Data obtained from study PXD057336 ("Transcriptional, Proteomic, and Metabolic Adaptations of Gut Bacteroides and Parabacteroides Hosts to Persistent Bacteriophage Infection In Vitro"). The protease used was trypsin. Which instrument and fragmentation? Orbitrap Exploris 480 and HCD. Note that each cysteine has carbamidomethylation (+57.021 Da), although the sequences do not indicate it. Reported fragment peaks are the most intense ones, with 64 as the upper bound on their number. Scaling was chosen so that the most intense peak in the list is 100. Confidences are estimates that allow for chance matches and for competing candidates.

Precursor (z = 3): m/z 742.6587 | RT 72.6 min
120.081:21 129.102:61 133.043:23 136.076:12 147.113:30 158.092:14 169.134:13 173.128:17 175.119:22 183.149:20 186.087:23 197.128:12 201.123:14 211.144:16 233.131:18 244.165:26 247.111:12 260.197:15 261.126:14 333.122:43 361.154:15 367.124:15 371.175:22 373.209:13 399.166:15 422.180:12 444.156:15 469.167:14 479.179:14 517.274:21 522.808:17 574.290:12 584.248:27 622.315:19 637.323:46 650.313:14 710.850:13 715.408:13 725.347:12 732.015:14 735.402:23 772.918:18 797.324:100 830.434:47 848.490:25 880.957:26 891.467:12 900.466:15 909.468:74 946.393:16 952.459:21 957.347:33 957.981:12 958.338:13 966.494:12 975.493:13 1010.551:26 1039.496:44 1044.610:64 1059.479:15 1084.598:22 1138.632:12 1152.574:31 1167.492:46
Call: TVSTNPCGEIPLCPYDSCR (confidence 90%)
Modified residues: only the fixed ones; Molecular formula: C91H144N26O33S3; Share of listed intensity explained: 28%; Bond coverage: 7 of 18; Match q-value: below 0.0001; Precursor neutral mass: 2224.954 Da; Order taken from the database: T1-V2, S3-E9, P11-L12, P14-D16, S17-C18
Fragment assignments:
133.043  imm. C(cam)
136.076  imm. Y
158.092  y(1)-NH3
173.128  a(2)
175.119  y(1)
201.123  b(2)
371.175  int(PLC)
399.166  y(6)++
422.180  y(3)
444.156  int(PCGE)
479.179  y(7)++
584.248  y(9)++
797.324  y(6)
946.393  b(9)
957.347  y(7)
1059.479  b(10)
1167.492  y(9)
Likely also present: NAM[Oxidation]LSNM[Oxidation]ACSLIK/2 at m/z 742.85, with y(1) 147.113, b(2) 186.087, y(2) 260.197, b(3) 333.122, y(8) 952.459, y(9) 1039.496, y(10) 1152.574